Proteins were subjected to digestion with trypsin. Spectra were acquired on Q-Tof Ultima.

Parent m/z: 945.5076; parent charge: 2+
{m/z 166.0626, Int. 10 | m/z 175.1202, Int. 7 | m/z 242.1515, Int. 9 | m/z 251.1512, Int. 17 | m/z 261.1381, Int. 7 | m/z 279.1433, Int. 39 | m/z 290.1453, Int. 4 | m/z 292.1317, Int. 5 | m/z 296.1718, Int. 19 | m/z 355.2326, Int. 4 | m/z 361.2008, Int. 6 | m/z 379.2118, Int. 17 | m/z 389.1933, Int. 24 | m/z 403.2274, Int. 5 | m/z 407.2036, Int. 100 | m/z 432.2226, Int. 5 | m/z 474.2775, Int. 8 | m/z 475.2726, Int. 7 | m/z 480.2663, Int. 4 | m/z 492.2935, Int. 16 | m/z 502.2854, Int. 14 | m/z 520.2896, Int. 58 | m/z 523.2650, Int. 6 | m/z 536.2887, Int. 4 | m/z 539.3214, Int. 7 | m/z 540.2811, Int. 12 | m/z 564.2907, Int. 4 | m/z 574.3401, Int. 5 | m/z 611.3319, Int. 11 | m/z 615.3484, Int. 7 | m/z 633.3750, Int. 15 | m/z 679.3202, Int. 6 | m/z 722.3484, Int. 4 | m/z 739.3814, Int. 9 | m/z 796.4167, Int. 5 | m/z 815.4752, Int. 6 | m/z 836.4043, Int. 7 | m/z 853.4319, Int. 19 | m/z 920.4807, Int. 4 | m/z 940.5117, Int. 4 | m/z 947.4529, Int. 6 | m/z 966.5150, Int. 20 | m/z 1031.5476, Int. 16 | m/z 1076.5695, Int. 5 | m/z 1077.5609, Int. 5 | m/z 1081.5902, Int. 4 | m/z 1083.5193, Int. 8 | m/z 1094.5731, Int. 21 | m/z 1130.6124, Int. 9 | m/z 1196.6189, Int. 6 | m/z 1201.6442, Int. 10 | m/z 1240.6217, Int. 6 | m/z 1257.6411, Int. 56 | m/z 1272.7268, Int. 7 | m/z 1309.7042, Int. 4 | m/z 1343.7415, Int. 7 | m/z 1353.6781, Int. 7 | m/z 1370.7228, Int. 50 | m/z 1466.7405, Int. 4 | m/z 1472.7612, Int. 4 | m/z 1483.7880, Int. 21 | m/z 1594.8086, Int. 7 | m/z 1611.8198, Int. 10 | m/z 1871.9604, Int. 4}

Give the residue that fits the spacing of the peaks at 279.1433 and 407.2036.
The gap equals 128.0603 and corresponds to glutamine (Q), which has a residue mass of 128.0586.

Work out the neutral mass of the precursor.
The neutral mass is 1889.001 Da, from (m/z − 1.00728) × 2.

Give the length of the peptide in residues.
15 residues long.

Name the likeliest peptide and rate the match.
  [+27.9949]-HLQIIYQINQAHLDR	good

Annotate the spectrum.
407.2036 b3, 520.2896 b4, 1257.6411 y10, 1370.7228 y11, 279.1433 b2, 389.1933 b3-H2O, 1094.5731 y9, 1483.7880 y12, 966.5150 y8, 853.4319 y7, 379.2118 a3, 251.1512 a2, 492.2935 a4, 633.3750 b5, 502.2854 b4-H2O, 540.2811 y4, 611.3319 y5, 166.0626 b1, 1611.8198 y13, 242.1515 internal-LQ, 739.3814 y6, 261.1381 b2-H2O, 1594.8086 y13-NH3, 836.4043 y7-NH3, 175.1202 y1, 1353.6781 y11-NH3, 615.3484 b5-H2O, 1240.6217 y10-NH3, 523.2650 y4-NH3, 1077.5609 y9-NH3, 403.2274 y3, 796.4167 b6, 1076.5695 y9-H2O, 292.1317 internal-YQ, 1466.7405 y12-NH3, 355.2326 internal-LQI, 290.1453 y2, 722.3484 y6-NH3